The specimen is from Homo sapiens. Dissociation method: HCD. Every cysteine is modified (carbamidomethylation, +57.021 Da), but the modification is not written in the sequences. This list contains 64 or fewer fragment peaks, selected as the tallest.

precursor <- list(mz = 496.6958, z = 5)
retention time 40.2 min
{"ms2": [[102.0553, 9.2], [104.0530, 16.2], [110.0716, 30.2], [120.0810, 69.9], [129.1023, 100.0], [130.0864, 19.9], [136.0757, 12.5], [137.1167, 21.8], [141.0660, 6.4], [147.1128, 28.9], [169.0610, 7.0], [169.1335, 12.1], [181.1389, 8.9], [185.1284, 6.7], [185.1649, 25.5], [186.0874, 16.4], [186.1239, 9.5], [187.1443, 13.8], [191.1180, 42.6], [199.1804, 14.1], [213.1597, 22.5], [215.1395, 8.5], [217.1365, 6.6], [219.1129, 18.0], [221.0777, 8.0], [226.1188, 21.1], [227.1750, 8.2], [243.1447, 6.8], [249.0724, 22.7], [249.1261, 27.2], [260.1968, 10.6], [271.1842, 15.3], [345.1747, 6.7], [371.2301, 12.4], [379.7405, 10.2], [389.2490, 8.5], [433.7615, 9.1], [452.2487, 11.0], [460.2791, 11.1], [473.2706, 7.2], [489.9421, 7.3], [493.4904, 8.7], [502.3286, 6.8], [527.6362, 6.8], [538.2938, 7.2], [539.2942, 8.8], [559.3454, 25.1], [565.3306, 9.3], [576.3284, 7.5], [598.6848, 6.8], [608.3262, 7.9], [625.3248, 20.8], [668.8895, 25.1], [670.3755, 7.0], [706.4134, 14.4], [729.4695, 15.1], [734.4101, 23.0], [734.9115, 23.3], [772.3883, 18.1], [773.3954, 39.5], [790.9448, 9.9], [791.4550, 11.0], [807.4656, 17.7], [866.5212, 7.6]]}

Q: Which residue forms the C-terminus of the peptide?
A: Lysine, i.e. K.

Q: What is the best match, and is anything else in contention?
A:
  KTDKTLVLLMGKEGVHGGLINKK [0.99]

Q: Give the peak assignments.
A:
m/z 102.0553: immonium E
m/z 104.0530: immonium M
m/z 110.0716: immonium H
m/z 129.1023: y1-18
m/z 130.0864: y1-17
m/z 147.1128: y1
m/z 345.1747: b3
m/z 389.2490: y3
m/z 433.7615: y8^2
m/z 473.2706: b4
m/z 489.9421: y14^3
m/z 502.3286: y4
m/z 527.6362: y15^3
m/z 565.3306: y16^3
m/z 576.3284: y11^2
m/z 668.8895: y13^2
m/z 670.3755: b6-17
m/z 729.4695: y7
m/z 734.4101: y14^2
m/z 734.9115: y14^2 13C
m/z 790.9448: y15^2
m/z 807.4656: b15^2
m/z 866.5212: y8

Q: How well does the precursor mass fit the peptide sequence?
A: Theoretical m/z = 496.6944, thus error = +2.8 ppm.

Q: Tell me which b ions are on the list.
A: b3, b4 and b15.

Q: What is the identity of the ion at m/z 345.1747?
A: m/z 345.1747 is identified as b3, representing the first 3 residues (KTD), charge 1+.